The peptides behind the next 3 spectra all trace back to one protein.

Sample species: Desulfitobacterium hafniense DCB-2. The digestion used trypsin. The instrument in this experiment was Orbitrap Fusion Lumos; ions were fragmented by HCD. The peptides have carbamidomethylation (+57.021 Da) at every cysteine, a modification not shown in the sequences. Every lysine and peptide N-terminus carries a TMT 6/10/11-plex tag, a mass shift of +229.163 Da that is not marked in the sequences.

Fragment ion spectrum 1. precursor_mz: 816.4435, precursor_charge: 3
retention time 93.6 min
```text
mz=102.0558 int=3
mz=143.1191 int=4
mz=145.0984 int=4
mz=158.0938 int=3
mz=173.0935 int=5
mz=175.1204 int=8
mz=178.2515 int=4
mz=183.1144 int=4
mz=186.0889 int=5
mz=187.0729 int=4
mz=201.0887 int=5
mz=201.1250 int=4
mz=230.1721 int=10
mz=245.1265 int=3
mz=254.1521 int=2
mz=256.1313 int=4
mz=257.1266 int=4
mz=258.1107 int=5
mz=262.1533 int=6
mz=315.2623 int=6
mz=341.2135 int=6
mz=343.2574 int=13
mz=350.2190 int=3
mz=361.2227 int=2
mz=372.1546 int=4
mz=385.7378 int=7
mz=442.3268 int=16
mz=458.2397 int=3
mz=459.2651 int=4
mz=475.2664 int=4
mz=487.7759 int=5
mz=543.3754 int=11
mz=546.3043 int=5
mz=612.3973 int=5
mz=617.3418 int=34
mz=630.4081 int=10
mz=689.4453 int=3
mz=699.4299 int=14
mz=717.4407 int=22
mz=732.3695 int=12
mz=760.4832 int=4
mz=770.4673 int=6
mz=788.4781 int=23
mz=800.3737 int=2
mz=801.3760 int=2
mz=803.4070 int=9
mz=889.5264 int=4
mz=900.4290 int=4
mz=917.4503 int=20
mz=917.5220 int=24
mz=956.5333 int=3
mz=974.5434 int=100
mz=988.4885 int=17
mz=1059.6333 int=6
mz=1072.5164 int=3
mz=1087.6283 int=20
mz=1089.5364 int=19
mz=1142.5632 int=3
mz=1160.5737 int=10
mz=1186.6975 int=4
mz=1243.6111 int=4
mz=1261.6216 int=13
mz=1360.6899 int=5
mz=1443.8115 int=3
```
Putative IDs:
#1 IVTSSAEGIVTATANADAANVSR - 99%
Peak assignments:
| m/z | ion |
|---|---|
| 175.1204 | y1+ +R |
| 262.1533 | y2+ +S |
| 361.2227 | y3+ +V |
| 475.2664 | y4+ +N |
| 546.3043 | y5+ +A |
| 617.3418 | y6+ +A |
| 732.3695 | y7+ +D |
| 803.4070 | y8+ +A |
| 917.4503 | y9+ +N |
| 988.4885 | y10+ +A |
| 1089.5364 | y11+ +T |
| 1160.5737 | y12+ +A |
| 1261.6216 | y13+ +T |
| 1360.6899 | y14+ +V |
| 343.2574 | b1+ +I |
| 442.3268 | b2+ +V |
| 543.3754 | b3+ +T |
| 630.4081 | b4+ +S |
| 717.4407 | b5+ +S |
| 788.4781 | b6+ +A |
| 917.5220 | b7+ +E |
| 974.5434 | b8+ +G |
| 1087.6283 | b9+ +I |
| 1186.6975 | b10+ +V |
| 158.0938 | y1-NH3+ |
| 245.1265 | y2-NH3+ |
| 458.2397 | y4-NH3+ |
| 900.4290 | y9-NH3+ |
| 1072.5164 | y11-NH3+ |
| 1142.5632 | y12-H2O+ |
| 1243.6111 | y13-H2O+ |
| 612.3973 | b4-H2O+ |
| 699.4299 | b5-H2O+ |
| 770.4673 | b6-H2O+ |
| 956.5333 | b8-H2O+ |
| 315.2623 | a1+ |
| 689.4453 | a5+ |
| 760.4832 | a6+ |
| 889.5264 | a7+ |
| 1059.6333 | a9+ |
| 145.0984 | internal-TA-CO |
| 173.0935 | internal-TA |
| 183.1144 | internal-VT-H2O |
| 186.0889 | internal-AN |
| 187.0729 | internal-EG |
| 201.0887 | internal-AE |
| 201.1250 | internal-VT |
| 257.1266 | internal-ANA |
| 258.1107 | internal-AEG |
| 372.1546 | internal-ANAD |
| 102.0558 | imm(E) |
| 230.1721 | cleaved tag |

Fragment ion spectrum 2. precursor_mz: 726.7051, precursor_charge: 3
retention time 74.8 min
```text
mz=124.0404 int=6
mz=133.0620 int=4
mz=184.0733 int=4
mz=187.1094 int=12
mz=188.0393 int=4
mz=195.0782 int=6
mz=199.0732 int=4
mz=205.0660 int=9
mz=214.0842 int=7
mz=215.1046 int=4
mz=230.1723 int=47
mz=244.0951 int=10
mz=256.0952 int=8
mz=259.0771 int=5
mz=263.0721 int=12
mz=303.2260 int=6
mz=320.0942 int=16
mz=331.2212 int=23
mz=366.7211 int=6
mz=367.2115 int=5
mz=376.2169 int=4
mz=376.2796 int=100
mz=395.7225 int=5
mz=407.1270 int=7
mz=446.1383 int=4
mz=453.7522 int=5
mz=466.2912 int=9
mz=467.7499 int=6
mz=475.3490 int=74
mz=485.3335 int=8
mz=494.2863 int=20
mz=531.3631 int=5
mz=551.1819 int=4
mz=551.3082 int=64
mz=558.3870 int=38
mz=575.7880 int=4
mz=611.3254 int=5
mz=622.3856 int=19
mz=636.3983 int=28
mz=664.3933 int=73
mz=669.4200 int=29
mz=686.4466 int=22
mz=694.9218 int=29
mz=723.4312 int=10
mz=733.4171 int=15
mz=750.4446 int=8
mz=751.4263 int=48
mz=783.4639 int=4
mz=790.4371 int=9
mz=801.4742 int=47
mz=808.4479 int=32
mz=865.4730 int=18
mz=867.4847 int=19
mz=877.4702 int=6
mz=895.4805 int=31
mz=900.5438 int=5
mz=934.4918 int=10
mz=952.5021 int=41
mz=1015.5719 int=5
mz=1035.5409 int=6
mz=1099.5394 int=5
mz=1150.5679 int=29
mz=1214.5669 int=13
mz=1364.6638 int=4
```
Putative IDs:
#1 TYGLSGSGM[Oxidation]DVDQM[Oxidation]VK - 99%
Peak assignments:
| m/z | ion |
|---|---|
| 376.2796 | y1+ +K |
| 475.3490 | y2+ +V |
| 622.3856 | y3+ +M[Oxidation] |
| 750.4446 | y4+ +Q |
| 865.4730 | y5+ +D |
| 331.2212 | b1+ +T |
| 494.2863 | b2+ +Y |
| 551.3082 | b3+ +G |
| 664.3933 | b4+ +L |
| 751.4263 | b5+ +S |
| 808.4479 | b6+ +G |
| 895.4805 | b7+ +S |
| 952.5021 | b8+ +G |
| 1099.5394 | b9+ +M[Oxidation] |
| 1214.5669 | b10+ +D |
| 558.3870 | y3-CH4SO+ |
| 686.4466 | y4-CH4SO+ |
| 367.2115 | y4-NH3++ |
| 801.4742 | y5-CH4SO+ |
| 900.5438 | y6-CH4SO+ |
| 1015.5719 | y7-CH4SO+ |
| 733.4171 | b5-H2O+ |
| 790.4371 | b6-H2O+ |
| 877.4702 | b7-H2O+ |
| 934.4918 | b8-H2O+ |
| 1035.5409 | b9-CH4SO+ |
| 1150.5679 | b10-CH4SO+ |
| 1364.6638 | b12-CH4SO+ |
| 303.2260 | a1+ |
| 466.2912 | a2+ |
| 636.3983 | a4+ |
| 723.4312 | a5+ |
| 867.4847 | a7+ |
| 187.1094 | internal-DV-CO |
| 205.0660 | internal-GM[Oxidation] |
| 215.1046 | internal-DV |
| 244.0951 | internal-DQ |
| 263.0721 | internal-M[Oxidation]D |
| 320.0942 | internal-GM[Oxidation]D |
| 407.1270 | internal-SGM[Oxidation]D |
| 230.1723 | cleaved tag |

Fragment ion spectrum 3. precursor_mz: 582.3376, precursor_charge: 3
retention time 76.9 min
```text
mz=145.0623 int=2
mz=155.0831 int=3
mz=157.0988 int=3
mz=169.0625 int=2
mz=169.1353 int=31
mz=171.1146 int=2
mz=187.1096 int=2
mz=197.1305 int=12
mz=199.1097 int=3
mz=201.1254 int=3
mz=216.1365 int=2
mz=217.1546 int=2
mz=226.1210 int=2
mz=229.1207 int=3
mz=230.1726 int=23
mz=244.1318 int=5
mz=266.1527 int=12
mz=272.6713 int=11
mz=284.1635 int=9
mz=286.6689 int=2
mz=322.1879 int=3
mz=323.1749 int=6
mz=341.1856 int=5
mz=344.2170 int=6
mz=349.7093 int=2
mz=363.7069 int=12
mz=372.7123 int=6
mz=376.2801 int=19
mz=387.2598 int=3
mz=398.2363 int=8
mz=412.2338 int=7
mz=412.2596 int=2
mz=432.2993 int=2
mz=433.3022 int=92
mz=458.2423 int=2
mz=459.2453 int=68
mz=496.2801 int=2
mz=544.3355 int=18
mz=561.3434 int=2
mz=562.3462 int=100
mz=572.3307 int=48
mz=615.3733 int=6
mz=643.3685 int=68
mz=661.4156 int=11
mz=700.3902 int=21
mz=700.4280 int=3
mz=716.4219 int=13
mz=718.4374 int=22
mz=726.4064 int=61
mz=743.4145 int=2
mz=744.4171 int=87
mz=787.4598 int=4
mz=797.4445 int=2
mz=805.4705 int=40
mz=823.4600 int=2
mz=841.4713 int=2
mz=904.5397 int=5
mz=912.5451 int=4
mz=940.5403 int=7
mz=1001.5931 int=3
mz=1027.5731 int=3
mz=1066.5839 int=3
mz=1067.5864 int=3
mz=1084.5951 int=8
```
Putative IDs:
#1 NDIATPVSGVEGK - 99%
Peak assignments:
| m/z | ion |
|---|---|
| 376.2801 | y1+ +K |
| 433.3022 | y2+ +G |
| 217.1546 | y2++ |
| 562.3462 | y3+ +E |
| 661.4156 | y4+ +V |
| 718.4374 | y5+ +G |
| 805.4705 | y6+ +S |
| 904.5397 | y7+ +V |
| 1001.5931 | y8+ +P |
| 344.2170 | b1+ +N |
| 459.2453 | b2+ +D |
| 572.3307 | b3+ +I |
| 643.3685 | b4+ +A |
| 744.4171 | b5+ +T |
| 841.4713 | b6+ +P |
| 940.5403 | b7+ +V |
| 1027.5731 | b8+ +S |
| 1084.5951 | b9+ +G |
| 272.6713 | y3-H2O++ |
| 700.4280 | y5-H2O+ |
| 787.4598 | y6-H2O+ |
| 726.4064 | b5-H2O+ |
| 823.4600 | b6-H2O+ |
| 1066.5839 | b9-H2O+ |
| 544.3355 | a3+ |
| 615.3733 | a4+ |
| 716.4219 | a5+ |
| 912.5451 | a7+ |
| 145.0623 | internal-SG |
| 157.0988 | internal-GV |
| 169.1353 | internal-PV-CO |
| 171.1146 | internal-TP-CO |
| 187.1096 | internal-VS |
| 197.1305 | internal-PV |
| 199.1097 | internal-TP |
| 201.1254 | internal-DI-CO |
| 226.1210 | internal-VSG-H2O |
| 229.1207 | internal-DI |
| 244.1318 | internal-VSG |
| 266.1527 | internal-PVS-H2O |
| 284.1635 | internal-PVS |
| 341.1856 | internal-PVSG |
| 230.1726 | cleaved tag |
| 1067.5864 | b9-H2O+ 13C |

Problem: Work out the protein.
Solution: Flagellar hook-associated protein 2 (Dhaf_4166, B8FTT2).

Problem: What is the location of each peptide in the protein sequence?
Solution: TYGLSGSGMDVDQMVK (5-20), IVTSSAEGIVTATANADAANVSR (75-97), NDIATPVSGVEGK (356-368).

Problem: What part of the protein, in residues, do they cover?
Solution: The sequence coverage is 52 of 510 residues, equal to 10%.